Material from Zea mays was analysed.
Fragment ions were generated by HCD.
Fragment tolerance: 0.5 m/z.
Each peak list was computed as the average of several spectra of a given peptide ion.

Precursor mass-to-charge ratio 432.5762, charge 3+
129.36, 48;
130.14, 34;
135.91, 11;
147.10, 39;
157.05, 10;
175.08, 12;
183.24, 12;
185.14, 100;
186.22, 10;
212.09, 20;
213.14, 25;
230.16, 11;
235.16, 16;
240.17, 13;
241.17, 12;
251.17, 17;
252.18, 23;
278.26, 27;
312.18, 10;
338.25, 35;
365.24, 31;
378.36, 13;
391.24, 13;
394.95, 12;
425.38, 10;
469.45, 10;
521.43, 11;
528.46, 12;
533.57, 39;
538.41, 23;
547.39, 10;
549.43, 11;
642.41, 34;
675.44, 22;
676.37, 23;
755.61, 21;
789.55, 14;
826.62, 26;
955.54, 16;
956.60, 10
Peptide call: LVQEALNHLMK
Est. probability: 0.99
Could also be: none
Mods: none
Chemical formula: C57H98N16O16S
Theoretical neutral mass: 1294.7067 Da
Intensity explained: 51%
Interpreted peaks: 185.14 = a2; 129.36 = y1-H2O; 147.10 = y1; 533.57 = y9-H2O 2+; 642.41 = y5; 278.26 = y2; 826.62 = y7; 213.14 = b2; 755.61 = y6; 955.54 = y8; 391.24 = y3; 378.36 = y6 2+; 528.46 = y4; 469.45 = y8-H2O 2+; 956.60 = y8 isotope